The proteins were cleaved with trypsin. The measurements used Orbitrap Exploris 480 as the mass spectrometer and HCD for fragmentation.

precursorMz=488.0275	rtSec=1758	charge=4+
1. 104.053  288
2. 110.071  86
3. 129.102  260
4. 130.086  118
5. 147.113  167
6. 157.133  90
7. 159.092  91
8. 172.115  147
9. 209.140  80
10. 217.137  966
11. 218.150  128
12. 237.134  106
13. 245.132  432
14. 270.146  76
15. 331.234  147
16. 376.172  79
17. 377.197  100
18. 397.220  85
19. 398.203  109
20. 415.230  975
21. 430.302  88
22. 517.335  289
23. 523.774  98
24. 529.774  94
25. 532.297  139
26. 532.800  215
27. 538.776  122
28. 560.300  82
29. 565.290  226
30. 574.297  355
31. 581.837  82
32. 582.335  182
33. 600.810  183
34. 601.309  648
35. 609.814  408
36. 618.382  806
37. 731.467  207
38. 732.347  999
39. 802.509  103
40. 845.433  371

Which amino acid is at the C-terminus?
K, that is, lysine.

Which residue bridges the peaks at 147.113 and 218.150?
Between the peaks lies a gap of 71.037, matching alanine (A), for which the residue mass is 71.037.

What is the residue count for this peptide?
Length: 19 residues.

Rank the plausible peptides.
HVDHGKTSLTAAITSVLAK
Posterior probability: 99%

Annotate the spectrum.
618.382	y6
609.814	b12++
574.297	b11++
517.335	y5
129.102	y1-H2O
565.290	b11-H2O++
731.467	y7
600.810	b12-H2O++
147.113	y1
331.234	y3
218.150	y2
538.776	b10++
130.086	y1-NH3
237.134	b2
802.509	y8
529.774	b10-H2O++
430.302	y4
110.071	imm. H
209.140	a2

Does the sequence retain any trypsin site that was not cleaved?
1, on the C-terminal side of K6.

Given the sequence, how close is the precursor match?
The calculated m/z is 488.0258, so the error is +3.4 ppm.

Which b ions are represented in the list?
b2, b10, b11 and b12.

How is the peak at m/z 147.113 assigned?
The peak at m/z 147.113 is assigned to y1, which represents the last residue (K), charge 1+.